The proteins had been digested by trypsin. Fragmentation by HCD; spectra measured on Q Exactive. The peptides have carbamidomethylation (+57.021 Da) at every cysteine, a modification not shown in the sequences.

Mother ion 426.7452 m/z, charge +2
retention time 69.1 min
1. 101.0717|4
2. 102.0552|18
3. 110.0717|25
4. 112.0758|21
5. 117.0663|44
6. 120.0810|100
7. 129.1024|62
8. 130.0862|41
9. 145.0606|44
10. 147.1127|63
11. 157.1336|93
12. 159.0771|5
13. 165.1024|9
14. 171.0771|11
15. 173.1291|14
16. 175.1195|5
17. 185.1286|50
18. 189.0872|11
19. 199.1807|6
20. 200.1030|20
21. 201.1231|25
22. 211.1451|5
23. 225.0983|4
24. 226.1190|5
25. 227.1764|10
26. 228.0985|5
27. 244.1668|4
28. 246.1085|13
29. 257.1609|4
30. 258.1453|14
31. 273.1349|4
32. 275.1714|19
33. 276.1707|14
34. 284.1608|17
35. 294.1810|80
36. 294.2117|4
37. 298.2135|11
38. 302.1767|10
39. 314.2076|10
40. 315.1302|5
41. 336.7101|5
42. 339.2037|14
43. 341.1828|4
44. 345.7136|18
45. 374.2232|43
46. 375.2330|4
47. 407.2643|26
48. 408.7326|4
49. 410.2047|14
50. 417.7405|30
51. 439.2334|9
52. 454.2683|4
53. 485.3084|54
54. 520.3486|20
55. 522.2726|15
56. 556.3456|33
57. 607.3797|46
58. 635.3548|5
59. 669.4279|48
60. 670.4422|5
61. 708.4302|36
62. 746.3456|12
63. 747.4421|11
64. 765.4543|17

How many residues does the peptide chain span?
A total of 8 residues.

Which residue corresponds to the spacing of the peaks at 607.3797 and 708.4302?
The gap is 101.0505, which matches threonine (T), residue mass 101.0477.

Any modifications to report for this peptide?
None to report.

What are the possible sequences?
#1 SGTSLIFK [confident, 99%]

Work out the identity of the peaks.
y1	147.1127
y2	294.1810
y3	407.2643
y4	520.3486
y5	607.3797
y6	708.4302
y7	765.4543
b2	145.0606
b3	246.1085
y1-H2O	129.1024
y1-NH3	130.0862
y2-H2O	276.1707
y6-H2O++	345.7136
y7-H2O	747.4421
y7-H2O++	374.2232
b3-H2O	228.0985
b4-H2O	315.1302
a2	117.0663
parent-H2O++	417.7405
internal GT	159.0771
internal TS-H2O	171.0771
internal SL-CO	173.1291
internal TS	189.0872
internal LI-CO	199.1807
internal SL	201.1231
internal LI	227.1764
internal SLI	314.2076
imm F	120.0810